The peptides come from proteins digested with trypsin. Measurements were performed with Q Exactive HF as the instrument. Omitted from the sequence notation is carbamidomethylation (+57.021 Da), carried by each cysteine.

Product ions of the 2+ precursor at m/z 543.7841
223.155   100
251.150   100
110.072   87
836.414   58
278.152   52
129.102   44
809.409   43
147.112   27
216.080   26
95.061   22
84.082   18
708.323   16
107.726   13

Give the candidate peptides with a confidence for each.
HLKTEAEMK
ID confidence: very high, 99%
Alternatives: none

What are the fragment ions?
84.082 Imm-K-17; 110.072 Imm-H; 129.102 y1-18; 147.112 y1; 223.155 a2; 251.150 b2; 278.152 y2; 708.323 y6; 809.409 b7; 836.414 y7

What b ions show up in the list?
b2 and b7.